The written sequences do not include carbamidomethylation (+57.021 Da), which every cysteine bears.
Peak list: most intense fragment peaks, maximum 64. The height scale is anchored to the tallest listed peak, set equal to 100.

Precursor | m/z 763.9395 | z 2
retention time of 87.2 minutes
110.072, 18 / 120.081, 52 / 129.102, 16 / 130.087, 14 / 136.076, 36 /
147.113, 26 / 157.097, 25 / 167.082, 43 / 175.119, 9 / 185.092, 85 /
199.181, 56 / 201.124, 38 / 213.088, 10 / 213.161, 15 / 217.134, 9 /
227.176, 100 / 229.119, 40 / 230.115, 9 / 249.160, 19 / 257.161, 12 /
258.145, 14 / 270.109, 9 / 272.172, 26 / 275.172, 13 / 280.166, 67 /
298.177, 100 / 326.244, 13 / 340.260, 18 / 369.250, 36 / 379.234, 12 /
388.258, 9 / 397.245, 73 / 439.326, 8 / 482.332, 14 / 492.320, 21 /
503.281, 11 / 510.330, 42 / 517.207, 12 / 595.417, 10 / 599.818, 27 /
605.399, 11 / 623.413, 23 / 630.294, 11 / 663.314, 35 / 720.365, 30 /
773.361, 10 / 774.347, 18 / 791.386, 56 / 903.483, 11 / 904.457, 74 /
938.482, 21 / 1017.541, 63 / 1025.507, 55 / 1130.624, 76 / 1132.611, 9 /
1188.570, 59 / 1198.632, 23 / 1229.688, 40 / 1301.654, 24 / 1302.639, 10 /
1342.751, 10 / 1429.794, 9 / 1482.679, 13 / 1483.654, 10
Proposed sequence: VTPVLACQDRVLR (90%)
PTMs: only the fixed ones; Calculated mass: 1525.8399 Da; Precursor mass error: +16.1 ppm; Explained intensity: 28%; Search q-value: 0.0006; Protein: BBSome complex member BBS7 (Bbs7, Q8K2G4); Organism: Mus musculus; Precursor neutral mass: 1525.864 Da; Order not fixed by the main ion series: V1-T2, A6-L12
Ion assignments: 175.119 (y1), 201.124 (b2), 280.166 (b3-H2O), 298.177 (b3), 369.250 (a4), 379.234 (b4-H2O), 397.245 (b4), 482.332 (a5), 492.320 (b5-H2O), 510.330 (b5), 1130.624 (y9), 1229.688 (y10)
Further peaks fit a co-eluting peptide: LLIYSFAGEYVPR [z=2] - 227.176 (b2), 272.172 (y2), 340.260 (b3), 720.365 (y6), 938.482 (y8), 1025.507 (y9), 1188.570 (y10), 1301.654 (y11)

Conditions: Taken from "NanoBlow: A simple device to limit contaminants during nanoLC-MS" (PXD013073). In terms of species, the sample is from Mus musculus. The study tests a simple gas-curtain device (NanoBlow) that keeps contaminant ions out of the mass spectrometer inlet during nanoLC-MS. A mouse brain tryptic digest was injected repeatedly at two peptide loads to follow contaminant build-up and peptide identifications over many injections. Enzymatic digestion was performed using trypsin. Instrument: Q Exactive; fragmentation: HCD.